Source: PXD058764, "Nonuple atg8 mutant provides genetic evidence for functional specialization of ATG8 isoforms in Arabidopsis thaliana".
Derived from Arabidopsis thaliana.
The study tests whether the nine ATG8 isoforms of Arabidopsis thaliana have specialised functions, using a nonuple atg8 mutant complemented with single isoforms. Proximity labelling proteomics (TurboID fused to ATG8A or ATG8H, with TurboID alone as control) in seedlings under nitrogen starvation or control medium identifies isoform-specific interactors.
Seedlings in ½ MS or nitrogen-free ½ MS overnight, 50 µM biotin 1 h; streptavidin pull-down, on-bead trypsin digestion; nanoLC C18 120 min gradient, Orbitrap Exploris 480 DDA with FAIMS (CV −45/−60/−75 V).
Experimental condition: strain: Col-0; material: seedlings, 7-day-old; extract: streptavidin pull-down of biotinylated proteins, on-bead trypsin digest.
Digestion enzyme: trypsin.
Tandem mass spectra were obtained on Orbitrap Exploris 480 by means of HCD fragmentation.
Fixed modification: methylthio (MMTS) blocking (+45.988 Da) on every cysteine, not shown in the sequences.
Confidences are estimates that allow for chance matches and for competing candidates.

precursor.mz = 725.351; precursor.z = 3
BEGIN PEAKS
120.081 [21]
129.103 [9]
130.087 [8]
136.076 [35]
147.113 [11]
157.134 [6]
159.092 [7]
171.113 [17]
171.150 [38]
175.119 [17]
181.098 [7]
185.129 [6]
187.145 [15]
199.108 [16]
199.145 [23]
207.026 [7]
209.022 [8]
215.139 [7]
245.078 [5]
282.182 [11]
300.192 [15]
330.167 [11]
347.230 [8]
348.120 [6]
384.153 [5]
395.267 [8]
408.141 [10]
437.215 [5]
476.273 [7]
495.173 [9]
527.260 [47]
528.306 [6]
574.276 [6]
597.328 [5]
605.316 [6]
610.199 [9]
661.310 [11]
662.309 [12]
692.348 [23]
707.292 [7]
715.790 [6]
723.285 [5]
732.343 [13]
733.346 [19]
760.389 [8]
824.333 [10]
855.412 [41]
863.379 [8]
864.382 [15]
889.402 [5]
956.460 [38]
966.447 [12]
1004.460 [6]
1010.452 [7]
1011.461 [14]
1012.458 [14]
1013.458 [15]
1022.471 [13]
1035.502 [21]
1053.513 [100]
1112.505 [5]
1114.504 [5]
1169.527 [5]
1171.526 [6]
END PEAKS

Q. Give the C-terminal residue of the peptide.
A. That is lysine (K).

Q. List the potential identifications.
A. VVTIDSYEDVPTYSEESLK - near certain

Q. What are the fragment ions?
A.
129.103 → y1-H2O
130.087 → y1-NH3
136.076 → immonium Y
147.113 → y1
171.113 → internal PT-CO
171.150 → a2
181.098 → internal PT-H2O
187.145 → internal TI-CO
199.108 → internal PT
199.145 → b2
215.139 → internal TI
245.078 → internal ED
282.182 → b3-H2O
300.192 → b3
330.167 → internal TID
347.230 → y3
395.267 → b4-H2O
408.141 → internal YED
476.273 → y4
495.173 → internal DSYE
527.260 → y9^2
528.306 → b5
597.328 → b6-H2O
605.316 → y5
692.348 → y6
707.292 → internal PTYSEE
760.389 → b7-H2O
855.412 → y7
956.460 → y8
1004.460 → b9-H2O
1022.471 → b9
1035.502 → y9-H2O
1053.513 → y9

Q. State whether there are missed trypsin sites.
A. No site was missed.